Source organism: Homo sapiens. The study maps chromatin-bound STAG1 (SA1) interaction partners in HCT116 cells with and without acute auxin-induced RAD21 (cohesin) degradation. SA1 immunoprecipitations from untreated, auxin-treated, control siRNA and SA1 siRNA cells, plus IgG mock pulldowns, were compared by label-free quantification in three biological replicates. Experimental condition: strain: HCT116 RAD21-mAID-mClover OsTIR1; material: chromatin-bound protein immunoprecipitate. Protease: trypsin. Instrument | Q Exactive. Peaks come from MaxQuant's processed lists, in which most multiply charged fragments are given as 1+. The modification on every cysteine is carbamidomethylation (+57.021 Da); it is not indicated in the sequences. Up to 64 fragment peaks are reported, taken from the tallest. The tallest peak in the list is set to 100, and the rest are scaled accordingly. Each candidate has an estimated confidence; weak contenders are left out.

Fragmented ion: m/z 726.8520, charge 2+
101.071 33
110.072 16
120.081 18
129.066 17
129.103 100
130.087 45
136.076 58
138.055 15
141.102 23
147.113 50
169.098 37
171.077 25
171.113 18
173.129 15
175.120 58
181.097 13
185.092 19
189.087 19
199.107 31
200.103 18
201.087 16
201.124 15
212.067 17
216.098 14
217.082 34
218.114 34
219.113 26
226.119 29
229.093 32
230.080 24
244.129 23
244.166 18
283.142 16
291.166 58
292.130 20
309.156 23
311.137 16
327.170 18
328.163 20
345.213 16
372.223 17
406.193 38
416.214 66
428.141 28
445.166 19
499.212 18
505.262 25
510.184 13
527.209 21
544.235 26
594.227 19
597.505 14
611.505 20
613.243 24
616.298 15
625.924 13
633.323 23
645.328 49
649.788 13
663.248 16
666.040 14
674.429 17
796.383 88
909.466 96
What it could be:
#1 TDNNVIYQVDGSK | confident
Matched intensity: 44% | Backbone bonds with an ion: 9 of 12 | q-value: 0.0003
Explained peaks:
101.071 33 immonium Q
110.072 16 ?
120.081 18 ?
129.066 17 ?
129.103 100 y1-H2O
130.087 45 y1-NH3
136.076 58 immonium Y
138.055 15 ?
141.102 23 ?
147.113 50 y1
169.098 37 ?
171.077 25 ?
171.113 18 ?
173.129 15 ?
175.120 58 ?
181.097 13 ?
185.092 19 ?
189.087 19 a2
199.107 31 ?
200.103 18 ?
201.087 16 ?
201.124 15 ?
212.067 17 ?
216.098 14 ?
217.082 34 b2
218.114 34 ?
219.113 26 ?
226.119 29 ?
229.093 32 ?
230.080 24 ?
244.129 23 ?
244.166 18 ?
283.142 16 ?
291.166 58 y3
292.130 20 ?
309.156 23 ?
311.137 16 ?
327.170 18 ?
328.163 20 internal NNV
345.213 16 ?
372.223 17 ?
406.193 38 y4
416.214 66 ?
428.141 28 b4-NH3
445.166 19 b4
499.212 18 ?
505.262 25 y5
510.184 13 ?
527.209 21 b5-NH3
544.235 26 b5
594.227 19 ?
597.505 14 ?
611.505 20 ?
613.243 24 ?
616.298 15 y6-NH3
625.924 13 ?
633.323 23 y6
645.328 49 ?
649.788 13 ?
663.248 16 ?
666.040 14 ?
674.429 17 ?
796.383 88 y7
909.466 96 y8